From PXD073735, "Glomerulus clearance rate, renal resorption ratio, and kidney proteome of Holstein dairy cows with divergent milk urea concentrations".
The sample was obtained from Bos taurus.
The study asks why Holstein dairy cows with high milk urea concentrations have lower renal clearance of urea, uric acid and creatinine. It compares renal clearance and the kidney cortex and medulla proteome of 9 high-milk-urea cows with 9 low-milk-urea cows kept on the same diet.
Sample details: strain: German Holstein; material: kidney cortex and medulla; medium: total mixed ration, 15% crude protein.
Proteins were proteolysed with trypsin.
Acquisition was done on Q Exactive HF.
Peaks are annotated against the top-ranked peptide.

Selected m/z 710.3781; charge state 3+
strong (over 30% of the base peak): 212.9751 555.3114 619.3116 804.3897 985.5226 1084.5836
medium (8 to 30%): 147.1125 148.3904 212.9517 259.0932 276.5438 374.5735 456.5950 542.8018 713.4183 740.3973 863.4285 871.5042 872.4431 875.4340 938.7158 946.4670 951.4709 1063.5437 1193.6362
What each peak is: {"147.1125": "y1 +K", "619.3116": "y5", "804.3897": "y7 +GQ", "875.4340": "y8 +A", "946.4670": "y9 +A", "259.0932": "b2 +EE", "872.4431": "b8", "985.5226": "b9 +L", "1084.5836": "b10 +V", "542.8018": "b10 2+", "555.3114": "y5-CH4SO", "740.3973": "y7-CH4SO"}
Call: EEISKGDILVVAAGQPEM[+15.9949]VK
How sure: strong
Modifications: oxidation on M18
Molecular formula: C92H157N23O32S
Calculated mass: 2128.1086 Da
Mass error: +1.8 ppm
Intensity explained: 65%
Backbone bonds with an ion: 9 of 19
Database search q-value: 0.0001
Protein match: C-1-tetrahydrofolate synthase, cytoplasmic (MTHFD1, A4FUD0)
Residues: 204-223
Organism: Bos taurus
Precursor neutral mass: 2128.112 Da